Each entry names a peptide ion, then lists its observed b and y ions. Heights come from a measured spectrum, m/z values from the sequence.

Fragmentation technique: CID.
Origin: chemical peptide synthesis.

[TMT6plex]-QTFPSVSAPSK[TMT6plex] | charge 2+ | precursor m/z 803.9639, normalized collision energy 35
	358.229 <17> b1
	376.276 <10> y1
	459.276 <22> b2
	463.308 <2> y2
	560.361 <62> y3
	606.345 <50> b3
	631.398 <16> y4
	703.398 <2> b4
	718.430 <33> y5
	817.498 <6> y6
	889.498 <15> b6
	904.530 <7> y7
	976.530 <14> b7
	1001.583 <100> y8
	1047.567 <23> b8
	1148.651 <16> y9
	1231.652 <4> b10
	1249.699 <21> y10

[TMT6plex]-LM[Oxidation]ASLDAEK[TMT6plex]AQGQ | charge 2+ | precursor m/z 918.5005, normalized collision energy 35
	343.254 <14> b1
	490.290 <5> b2
	561.327 <5> b3
	648.359 <7> b4
	673.859 <1> y11++
	717.407 <24> b9++
	752.926 <34> b10++
	760.451 <28> y5
	761.443 <16> b5
	816.955 <75> b11++
	845.466 <57> b12++
	876.470 <65> b6
	889.494 <10> y6
	947.507 <5> b7
	960.531 <100> y7
	1075.558 <21> y8
	1076.550 <20> b8
	1188.642 <12> y9
	1275.674 <16> y10
	1346.711 <14> y11
	1433.807 <2> b9
	1493.747 <8> y12
	1504.844 <2> b10

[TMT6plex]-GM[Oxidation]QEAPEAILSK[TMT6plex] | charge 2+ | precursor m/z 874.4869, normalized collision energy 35
	376.276 <17> y1
	463.308 <38> y2
	576.392 <38> y3
	689.476 <17> y4
	691.328 <29> b4
	760.513 <25> y5
	762.365 <33> b5
	986.608 <100> y7
	988.461 <17> b7
	1057.646 <54> y8
	1059.498 <12> b8
	1172.582 <17> b9
	1186.688 <12> y9
	1285.666 <12> b10
	1314.747 <8> y10
	1372.698 <4> b11

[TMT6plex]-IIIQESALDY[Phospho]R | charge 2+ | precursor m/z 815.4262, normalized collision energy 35
	343.254 <22> b1
	359.152 <5> y5++
	402.668 <2> y6++
	418.149 <89> y2
	456.338 <26> b2
	467.189 <1> y7++
	531.219 <4> y8++
	533.176 <9> y3
	569.422 <27> b3
	587.761 <12> y9++
	644.303 <16> y10++
	646.260 <6> y4
	697.481 <21> b4
	717.297 <12> y5
	804.329 <25> y6
	826.524 <15> b5
	913.556 <11> b6
	933.371 <7> y7
	984.593 <13> b7
	1061.430 <2> y8
	1097.677 <13> b8
	1174.514 <25> y9
	1212.704 <100> b9
	1287.598 <29> y10
	1455.733 <8> b10

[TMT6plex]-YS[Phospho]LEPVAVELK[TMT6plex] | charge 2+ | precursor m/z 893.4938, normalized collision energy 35
	376.276 <100> y1
	393.234 <14> b1
	394.758 <4> y5++
	444.292 <16> y6++
	489.360 <33> y2
	492.818 <1> y7++
	557.339 <6> y8++
	560.232 <21> b2
	613.882 <10> y9++
	618.402 <33> y3
	673.316 <15> b3
	697.381 <16> y10++
	717.471 <18> y4
	788.508 <47> y5
	802.359 <69> b4
	899.411 <3> b5
	984.629 <100> y7
	998.480 <18> b6
	1069.517 <8> b7
	1113.672 <33> y8
	1168.585 <14> b8
	1226.756 <43> y9
	1297.628 <20> b9
	1393.754 <4> y10
	1410.712 <20> b10

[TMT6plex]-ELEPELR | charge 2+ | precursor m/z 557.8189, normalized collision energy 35
	175.119 <12> y1
	288.203 <50> y2
	359.213 <19> b1
	472.297 <16> b2
	514.298 <76> y4
	601.339 <100> b3
	643.341 <5> y5
	698.392 <3> b4
	756.425 <19> y6
	827.435 <81> b5
	940.519 <23> b6

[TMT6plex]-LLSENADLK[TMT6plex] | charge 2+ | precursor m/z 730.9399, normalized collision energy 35
	343.254 <20> b1
	376.276 <16> y1
	456.338 <17> b2
	489.360 <98> y2
	543.370 <7> b3
	604.387 <8> y3
	672.413 <16> b4
	675.424 <8> y4
	786.456 <10> b5
	789.467 <17> y5
	857.493 <10> b6
	918.509 <9> y6
	972.520 <100> b7
	1005.541 <34> y7
	1085.604 <11> b8
	1118.625 <28> y8

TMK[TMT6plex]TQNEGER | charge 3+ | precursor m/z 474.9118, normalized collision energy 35
	175.119 <11> y1
	233.095 <11> b2
	295.680 <11> b3++
	302.638 <4> y5++
	304.162 <11> y2
	346.204 <9> b4++
	361.183 <18> y3
	366.667 <5> y6++
	410.233 <29> b5++
	417.191 <16> y7++
	467.255 <5> b6++
	490.226 <16> y4
	531.776 <9> b7++
	560.287 <5> b8++
	590.353 <22> b3
	595.820 <100> y8++
	604.269 <85> y5
	624.808 <13> b9++
	661.340 <5> y9++
	691.401 <4> b4
	732.327 <11> y6
	819.460 <2> b5
	833.375 <7> y7

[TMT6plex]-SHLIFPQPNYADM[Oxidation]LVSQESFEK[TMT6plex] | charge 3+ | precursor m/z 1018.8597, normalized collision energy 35
	376.276 <18> y1
	414.252 <2> b5++
	454.261 <5> b2
	505.318 <12> y2
	526.808 <5> b7++
	567.345 <11> b3
	591.814 <1> y8++
	632.356 <4> b9++
	652.387 <15> y3
	680.429 <36> b4
	713.888 <13> b10++
	721.874 <3> y10++
	739.419 <37> y4
	749.406 <9> b11++
	779.387 <1> y11++
	806.920 <31> b12++
	814.906 <2> y12++
	827.498 <61> b5
	868.461 <32> y5
	880.437 <41> b13++
	896.437 <4> y13++
	924.550 <4> b6
	936.979 <64> b14++
	953.459 <2> y14++
	986.514 <100> b15++
	996.520 <22> y6
	1001.985 <13> y15++
	1030.030 <2> b16++
	1052.609 <40> b7
	1066.014 <8> y16++
	1083.552 <94> y7
	1094.059 <7> b17++
	1114.541 <25> y17++
	1149.662 <4> b8
	1158.580 <38> b18++
	1182.620 <27> y8
	1188.075 <24> y18++
	1202.096 <5> b19++
	1244.617 <1> y19++
	1263.705 <5> b9
	1275.630 <8> b20++
	1295.704 <8> y9
	1340.152 <7> b21++
	1369.688 <1> y21++
	1426.768 <4> b10
	1442.740 <5> y10
	1497.805 <4> b11
	1557.767 <5> y11
	1612.832 <4> b12
	1628.804 <3> y12

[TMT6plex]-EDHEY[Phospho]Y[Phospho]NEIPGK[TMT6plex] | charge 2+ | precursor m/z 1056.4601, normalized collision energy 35
	359.213 <3> b1
	376.276 <11> y1
	433.297 <3> y2
	474.240 <19> b2
	530.350 <100> y3
	611.299 <3> b3
	643.434 <10> y4
	740.341 <4> b4
	772.477 <3> y5
	886.520 <3> y6
	983.371 <2> b5
	1129.549 <2> y7
	1226.401 <2> b6
	1340.443 <3> b7
	1372.579 <5> y8
	1469.486 <9> b8
	1582.570 <65> b9
	1638.680 <11> y10
	1736.644 <2> b11
	1753.707 <3> y11

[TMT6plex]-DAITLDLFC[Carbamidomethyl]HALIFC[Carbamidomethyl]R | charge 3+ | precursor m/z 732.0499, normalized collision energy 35
	298.155 <3> y4++
	335.150 <3> y2
	345.197 <3> b1
	354.697 <2> y5++
	416.234 <2> b2
	458.745 <20> y7++
	482.218 <30> y3
	529.318 <20> b3
	538.760 <19> y8++
	595.302 <100> y4
	612.294 <16> y9++
	630.366 <16> b4
	668.836 <49> y10++
	708.386 <86> y5
	743.450 <34> b5
	779.423 <66> y6
	782.892 <4> y12++
	800.424 <59> b12++
	833.416 <5> y13++
	856.966 <37> b13++
	858.477 <75> b6
	916.482 <44> y7
	925.476 <3> y15++
	930.500 <6> b14++
	971.561 <32> b7
	1010.515 <8> b15++
	1076.513 <22> y8
	1118.630 <16> b8
	1223.581 <6> y9
	1278.660 <12> b9

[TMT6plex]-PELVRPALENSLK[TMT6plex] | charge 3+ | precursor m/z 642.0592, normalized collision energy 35
	376.276 <59> y1
	412.763 <50> b5++
	456.266 <55> b2
	489.360 <36> y2
	496.808 <9> b7++
	550.829 <18> y8++
	553.350 <18> b8++
	569.350 <27> b3
	576.392 <36> y3
	617.871 <100> b9++
	628.880 <14> y9++
	668.418 <27> b4
	674.893 <23> b10++
	678.414 <18> y10++
	690.435 <86> y4
	718.409 <32> b11++
	734.956 <91> y11++
	774.951 <32> b12++
	799.477 <18> y12++
	819.477 <27> y5
	824.519 <9> b5
	932.561 <14> y6
	1100.651 <36> y8

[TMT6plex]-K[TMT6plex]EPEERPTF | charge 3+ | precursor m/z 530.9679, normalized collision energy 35
	267.134 <2> y2
	294.218 <11> b1++
	358.739 <100> b2++
	364.187 <6> y3
	407.265 <4> b3++
	438.217 <4> y7++
	471.787 <68> b4++
	502.738 <4> y8++
	520.288 <9> y4
	536.308 <11> b5++
	614.359 <15> b6++
	649.330 <30> y5
	875.426 <38> y7
	1004.468 <2> y8